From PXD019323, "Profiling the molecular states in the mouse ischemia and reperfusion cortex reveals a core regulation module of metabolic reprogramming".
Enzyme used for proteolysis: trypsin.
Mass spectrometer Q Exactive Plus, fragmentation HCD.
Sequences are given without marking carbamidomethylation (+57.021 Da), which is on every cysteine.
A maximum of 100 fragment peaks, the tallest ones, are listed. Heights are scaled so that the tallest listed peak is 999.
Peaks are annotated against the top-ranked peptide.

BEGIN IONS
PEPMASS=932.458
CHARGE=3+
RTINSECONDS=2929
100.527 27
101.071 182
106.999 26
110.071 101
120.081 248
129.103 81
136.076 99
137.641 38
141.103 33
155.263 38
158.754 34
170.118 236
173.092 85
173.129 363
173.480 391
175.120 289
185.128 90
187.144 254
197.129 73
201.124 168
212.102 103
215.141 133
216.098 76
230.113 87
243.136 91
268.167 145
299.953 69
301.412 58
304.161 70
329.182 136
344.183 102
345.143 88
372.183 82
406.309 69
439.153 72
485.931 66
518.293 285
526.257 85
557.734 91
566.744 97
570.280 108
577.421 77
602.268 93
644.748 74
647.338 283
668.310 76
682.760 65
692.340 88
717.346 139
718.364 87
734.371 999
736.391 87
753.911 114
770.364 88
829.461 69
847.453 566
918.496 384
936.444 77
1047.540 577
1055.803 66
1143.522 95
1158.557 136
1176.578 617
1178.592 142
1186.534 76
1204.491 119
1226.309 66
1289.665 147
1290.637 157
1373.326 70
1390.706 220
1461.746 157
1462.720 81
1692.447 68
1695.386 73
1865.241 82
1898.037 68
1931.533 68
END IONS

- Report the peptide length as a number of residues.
  Its length is 25 residues.

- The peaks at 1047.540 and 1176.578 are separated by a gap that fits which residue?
  It works out to 129.038, which fits glutamate (E) (residue mass 129.043).

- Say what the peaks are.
  175.120,y1 +R
304.161,y2 +E
518.293,y3 +K[+86.0368]
647.338,y4 +E
734.371,y5 +S
847.453,y6 +L
918.496,y7 +A
1047.540,y8 +E
1176.578,y9 +E
1289.665,y10 +L
1390.706,y11 +T
1461.746,y12 +A
201.124,b2 +SL
329.182,b3 +Q
717.346,y5-NH3
1158.557,y9-H2O
1204.491,b12-NH3
173.129,a2
173.092,int(TA)
185.128,int(AL)
187.144,int(TL-CO)
197.129,int(TL-H2O)
212.102,int(QT-H2O)
215.141,int(TL)
216.098,int(NT)
230.113,int(QT)
243.136,int(LE)
344.183,int(EK[+86.0368])
345.143,int(QTD)
101.071,Imm-Q

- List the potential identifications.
  SLQTDSSNTDTALATLEEALSEK[+86.0368]ER, 0.90

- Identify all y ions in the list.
  y1, y2, y3, y4, y5, y6, y7, y8, y9, y10, y11 and y12.